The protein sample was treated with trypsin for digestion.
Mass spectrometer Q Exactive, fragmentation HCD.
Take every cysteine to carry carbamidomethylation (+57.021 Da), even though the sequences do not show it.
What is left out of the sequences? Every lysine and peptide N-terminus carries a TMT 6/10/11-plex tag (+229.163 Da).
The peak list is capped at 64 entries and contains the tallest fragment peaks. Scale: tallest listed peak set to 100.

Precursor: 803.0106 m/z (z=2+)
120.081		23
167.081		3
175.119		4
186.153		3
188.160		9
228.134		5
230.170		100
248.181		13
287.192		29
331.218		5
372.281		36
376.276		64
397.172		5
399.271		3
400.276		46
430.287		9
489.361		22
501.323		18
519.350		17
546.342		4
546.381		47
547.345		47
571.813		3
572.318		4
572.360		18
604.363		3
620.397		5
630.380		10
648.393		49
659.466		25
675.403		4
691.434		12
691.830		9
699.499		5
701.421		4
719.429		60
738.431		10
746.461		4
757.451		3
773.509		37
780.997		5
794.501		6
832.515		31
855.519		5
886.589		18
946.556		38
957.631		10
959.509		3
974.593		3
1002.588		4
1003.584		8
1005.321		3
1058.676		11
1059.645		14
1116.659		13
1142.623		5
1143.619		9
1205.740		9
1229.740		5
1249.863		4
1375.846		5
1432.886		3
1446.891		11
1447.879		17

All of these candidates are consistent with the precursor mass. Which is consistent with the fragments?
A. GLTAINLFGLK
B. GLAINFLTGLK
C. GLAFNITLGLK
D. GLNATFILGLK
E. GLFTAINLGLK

E, namely GLFTAINLGLK. The b and y ion matches total 11 for A, 9 for B, 11 for C, 11 for D and 19 for E.

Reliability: 99%
Marked peaks: y1 = 376.276; y2 = 489.361; y3 = 546.381; y4 = 659.466; y5 = 773.509; y6 = 886.589; y7 = 957.631; y8 = 1058.676; y9 = 1205.740; b1 = 287.192; b2 = 400.276; b3 = 547.345; b4 = 648.393; b5 = 719.429; b6 = 832.515; b7 = 946.556; b8 = 1059.645; b9 = 1116.659; b10 = 1229.740; b4-H2O = 630.380; b5-H2O = 701.421; a2 = 372.281; a3 = 519.350; a4 = 620.397; a5 = 691.434; parent-NH3++ = 794.501; IN internal = 228.134; F immonium = 120.081; cleaved tag = 230.170